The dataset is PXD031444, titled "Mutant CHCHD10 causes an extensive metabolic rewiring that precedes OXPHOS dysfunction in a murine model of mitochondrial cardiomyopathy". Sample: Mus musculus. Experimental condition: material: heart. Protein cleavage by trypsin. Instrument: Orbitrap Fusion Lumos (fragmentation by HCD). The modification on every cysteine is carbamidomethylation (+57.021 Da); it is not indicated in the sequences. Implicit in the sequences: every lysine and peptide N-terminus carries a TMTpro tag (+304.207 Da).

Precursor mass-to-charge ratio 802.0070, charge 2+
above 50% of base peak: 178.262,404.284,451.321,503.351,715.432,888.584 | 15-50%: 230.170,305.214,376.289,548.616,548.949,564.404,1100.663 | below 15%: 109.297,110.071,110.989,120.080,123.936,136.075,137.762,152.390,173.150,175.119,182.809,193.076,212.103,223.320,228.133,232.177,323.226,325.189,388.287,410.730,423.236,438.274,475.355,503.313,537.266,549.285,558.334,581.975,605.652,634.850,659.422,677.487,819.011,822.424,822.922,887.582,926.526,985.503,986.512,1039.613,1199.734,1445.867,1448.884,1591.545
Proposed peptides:
#1 VVPDPNIIK [99%]
Modified residues: only the fixed ones
Elemental formula: C62[13C]14H129N13[15N]4O19
Explained intensity: 61%
Measured neutral mass: 1601.999 Da
Matched peaks: {"212.103": "int(PN)", "228.133": "int(NI)", "305.214": "cleaved tag", "325.189": "int(PNI)", "376.289": "a1", "404.284": "b1", "438.274": "int(PNII)", "451.321": "y1", "475.355": "a2", "503.351": "b2", "537.266": "int(PDPNI)", "564.404": "y2", "677.487": "y3", "715.432": "b4", "888.584": "y5", "926.526": "b6", "1039.613": "b7", "1100.663": "y7", "1199.734": "y8"}